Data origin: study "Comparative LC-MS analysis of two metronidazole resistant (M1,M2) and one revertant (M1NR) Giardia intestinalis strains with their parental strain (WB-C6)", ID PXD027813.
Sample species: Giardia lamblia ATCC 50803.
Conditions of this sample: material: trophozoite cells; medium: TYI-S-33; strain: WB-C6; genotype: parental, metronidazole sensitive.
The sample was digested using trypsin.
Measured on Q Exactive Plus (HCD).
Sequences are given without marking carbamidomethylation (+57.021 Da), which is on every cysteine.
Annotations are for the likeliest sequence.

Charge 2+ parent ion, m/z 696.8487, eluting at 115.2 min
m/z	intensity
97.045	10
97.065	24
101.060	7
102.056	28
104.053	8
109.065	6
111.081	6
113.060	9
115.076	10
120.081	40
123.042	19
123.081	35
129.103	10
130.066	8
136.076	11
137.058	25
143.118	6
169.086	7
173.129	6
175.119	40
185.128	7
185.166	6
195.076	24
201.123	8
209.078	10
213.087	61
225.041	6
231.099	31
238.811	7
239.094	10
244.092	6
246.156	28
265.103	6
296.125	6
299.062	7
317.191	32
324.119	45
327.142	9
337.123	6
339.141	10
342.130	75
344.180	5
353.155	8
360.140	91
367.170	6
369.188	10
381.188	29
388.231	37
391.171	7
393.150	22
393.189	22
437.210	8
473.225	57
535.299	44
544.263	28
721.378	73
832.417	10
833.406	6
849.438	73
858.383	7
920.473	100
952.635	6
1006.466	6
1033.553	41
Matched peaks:
y1 +R 175.119
y2 +A 246.156
y3 +A 317.191
y4 +A 388.231
y5 +F 535.299
y6 +W 721.378
y7 +Q 849.438
y8 +A 920.473
y9 +L 1033.553
b2 +[+42.0106]-ST 231.099
b3 +E 360.140
b4 +L 473.225
b5 +A 544.263
y7-NH3 832.417
b2-H2O 213.087
b3-H2O 342.130
a1 102.056
internal LA 185.128
internal TEL 344.180
immonium F 120.081
Rank 1: [+42.0106]-STELAQWFAAAR
ID confidence: 0.99
Modifications: acetylation on the N-terminus
Monoisotopic mass: 1391.6834 Da
Matched intensity: 64%
Bonds covered: 10 of 11
Protein's organism: Giardia intestinalis
Stretches of unproven order: S1-T2